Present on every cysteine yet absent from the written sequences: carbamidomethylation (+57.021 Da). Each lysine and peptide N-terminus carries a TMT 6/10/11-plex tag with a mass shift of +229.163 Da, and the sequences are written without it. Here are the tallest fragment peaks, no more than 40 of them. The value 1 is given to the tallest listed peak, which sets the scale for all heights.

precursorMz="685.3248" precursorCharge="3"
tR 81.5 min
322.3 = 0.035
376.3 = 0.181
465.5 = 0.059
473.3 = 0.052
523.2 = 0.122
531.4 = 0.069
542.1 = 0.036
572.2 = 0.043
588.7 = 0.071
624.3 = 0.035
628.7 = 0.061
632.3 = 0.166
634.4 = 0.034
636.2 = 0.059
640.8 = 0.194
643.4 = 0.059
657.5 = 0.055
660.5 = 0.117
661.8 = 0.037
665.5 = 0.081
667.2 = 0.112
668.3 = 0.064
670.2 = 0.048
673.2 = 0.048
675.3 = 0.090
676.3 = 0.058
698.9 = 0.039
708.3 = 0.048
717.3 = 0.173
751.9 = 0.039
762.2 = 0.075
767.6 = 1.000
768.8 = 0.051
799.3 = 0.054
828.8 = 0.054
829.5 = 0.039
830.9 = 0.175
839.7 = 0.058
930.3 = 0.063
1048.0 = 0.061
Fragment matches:
376.3 y1
523.2 y2
624.3 y3
799.3 b5
930.3 b6
531.4 b7++
588.7 b8++
632.3 b9++
708.3 y10-H3PO4++
667.2 b10-H3PO4++
717.3 b11-H3PO4++
830.9 b12-H2O++
Leading candidate: LTPEEMMDSS(ph)TFK 60%; or LTPEEMMDS(ph)STFK 15%; or LTPEEMMDSST(ph)FK 15%
Too few site-determining ions to place the modification firmly.
From protein: Nipped-B-like protein (NIPBL, Q6KC79) | Protein's organism: Homo sapiens | Measured neutral mass: 2052.953 Da

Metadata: The sample was taken from Homo sapiens. Sample details: strain: HEK293T; material: cells; extract: phosphopeptide enrichment (Fe-NTA); fraction: 6. Cleavage enzyme: trypsin. The instrument was Orbitrap Fusion Lumos, and the fragmentation method was CID. Fragment masses are of low resolution, good to about 0.5 m/z.